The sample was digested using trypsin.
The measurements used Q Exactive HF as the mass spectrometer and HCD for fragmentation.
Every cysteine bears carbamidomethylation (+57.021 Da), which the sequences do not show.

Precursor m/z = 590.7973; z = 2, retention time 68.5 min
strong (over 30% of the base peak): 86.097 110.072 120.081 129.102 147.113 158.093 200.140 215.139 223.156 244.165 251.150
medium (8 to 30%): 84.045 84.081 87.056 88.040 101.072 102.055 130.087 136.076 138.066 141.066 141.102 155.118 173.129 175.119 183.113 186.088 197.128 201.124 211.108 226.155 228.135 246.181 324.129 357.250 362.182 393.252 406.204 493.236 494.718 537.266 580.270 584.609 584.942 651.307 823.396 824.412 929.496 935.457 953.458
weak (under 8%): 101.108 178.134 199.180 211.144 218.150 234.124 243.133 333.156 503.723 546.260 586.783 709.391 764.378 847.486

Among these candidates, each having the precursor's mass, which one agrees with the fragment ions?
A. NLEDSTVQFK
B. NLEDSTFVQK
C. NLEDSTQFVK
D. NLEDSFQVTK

C.

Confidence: 99%
Labelled peaks: 84.05 is Imm-E-H2O; 84.08 is Imm-K-NH3; 86.10 is Imm-L/I; 87.06 is a_1; 88.04 is Imm-D; 101.07 is Imm-Q; 101.11 is Imm-K; 102.06 is Imm-E; 120.08 is Imm-F; 129.10 is y_1-H2O; 130.09 is y_1-NH3; 147.11 is y_1; 200.14 is a_2; 211.11 is b_2-NH3; 228.14 is b_2; 246.18 is y_2; 393.25 is y_3; 709.39 is y_6; 824.41 is y_7; 935.46 is y_8-H2O; 953.46 is y_8